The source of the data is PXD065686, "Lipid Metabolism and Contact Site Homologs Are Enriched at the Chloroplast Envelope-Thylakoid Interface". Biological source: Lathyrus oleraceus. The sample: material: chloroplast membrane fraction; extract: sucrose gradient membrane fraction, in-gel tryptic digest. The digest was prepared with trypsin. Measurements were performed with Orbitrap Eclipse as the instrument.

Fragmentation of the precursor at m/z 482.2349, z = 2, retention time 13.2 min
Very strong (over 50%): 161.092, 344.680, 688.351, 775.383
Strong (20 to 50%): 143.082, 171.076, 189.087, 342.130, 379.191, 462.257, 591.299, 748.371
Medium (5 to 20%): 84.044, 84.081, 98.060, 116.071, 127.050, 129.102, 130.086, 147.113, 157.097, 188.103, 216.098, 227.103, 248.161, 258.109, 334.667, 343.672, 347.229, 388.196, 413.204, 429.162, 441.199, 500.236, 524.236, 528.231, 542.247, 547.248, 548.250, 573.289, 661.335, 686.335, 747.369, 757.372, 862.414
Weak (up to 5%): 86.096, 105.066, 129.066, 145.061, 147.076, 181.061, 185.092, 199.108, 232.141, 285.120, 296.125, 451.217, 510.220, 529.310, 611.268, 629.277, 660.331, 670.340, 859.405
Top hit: TSSPEDVTK (99%)
Modifications: none; Calculated monoisotopic mass: 962.4557 Da; Error: -0.4 ppm; Matched intensity: 70%; From protein: DUF1279 domain-containing protein (KIW84_074367, A0A9D4VSM0); Protein's organism: Pisum sativum; Residues the ladder does not order: none
Fragment ions: [(147.113, "y1"), (248.161, "y2"), (347.229, "y3"), (462.257, "y4"), (591.299, "y5"), (688.351, "y6"), (344.680, "y6++"), (775.383, "y7"), (388.196, "y7++"), (862.414, "y8"), (189.087, "b2"), (129.102, "y1-H2O"), (130.086, "y1-NH3"), (573.289, "y5-H2O"), (670.340, "y6-H2O"), (757.372, "y7-H2O"), (379.191, "y7-H2O++"), (171.076, "b2-H2O"), (258.109, "b3-H2O"), (161.092, "a2"), (157.097, "internal SP-CO"), (185.092, "internal SP"), (199.108, "internal PE-CO"), (227.103, "internal PE"), (342.130, "internal PED"), (429.162, "internal SPED"), (441.199, "internal PEDV"), (542.247, "internal PEDVT"), (84.044, "Imm-E-H2O"), (84.081, "Imm-K-NH3")]